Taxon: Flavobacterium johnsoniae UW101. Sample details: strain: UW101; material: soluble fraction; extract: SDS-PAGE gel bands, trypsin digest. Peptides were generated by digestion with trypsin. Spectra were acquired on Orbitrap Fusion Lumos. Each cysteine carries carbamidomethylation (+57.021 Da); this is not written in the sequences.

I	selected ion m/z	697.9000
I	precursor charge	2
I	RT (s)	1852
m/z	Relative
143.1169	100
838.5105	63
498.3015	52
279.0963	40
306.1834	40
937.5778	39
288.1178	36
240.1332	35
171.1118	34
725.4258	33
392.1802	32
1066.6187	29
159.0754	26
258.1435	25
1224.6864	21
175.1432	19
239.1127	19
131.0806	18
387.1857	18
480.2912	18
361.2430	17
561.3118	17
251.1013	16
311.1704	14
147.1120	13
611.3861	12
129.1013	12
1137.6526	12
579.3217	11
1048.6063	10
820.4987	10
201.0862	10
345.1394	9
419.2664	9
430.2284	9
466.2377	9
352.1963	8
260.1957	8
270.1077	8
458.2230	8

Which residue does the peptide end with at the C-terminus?
K (lysine).

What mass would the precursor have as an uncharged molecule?
Neutral mass = 2 × (m/z − 1.00728) = 1393.785 Da.

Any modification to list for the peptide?
No modification to report.

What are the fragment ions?
147.1120: y1
260.1957: y2
361.2430: y3
498.3015: y4
611.3861: y5
725.4258: y6
838.5105: y7
937.5778: y8
1066.6187: y9
1137.6526: y10
1224.6864: y11
171.1118: b2
258.1435: b3
458.2230: b5
129.1013: y1-H2O
480.2912: y4-H2O
820.4987: y7-H2O
1048.6063: y9-H2O
240.1332: b3-H2O
311.1704: b4-H2O
143.1169: a2
430.2284: a5
131.0806: SA-CO internal
159.0754: SA internal
201.0862: AE internal
239.1127: HT internal
270.1077: SAE-H2O internal
288.1178: SAE internal
352.1963: IHT internal
387.1857: SAEV internal
466.2377: NIHT internal

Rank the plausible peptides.
GISAEVINIHTIK
Confidence: confident

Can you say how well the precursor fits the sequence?
Theory gives m/z 697.9037; the error is then -5.3 ppm.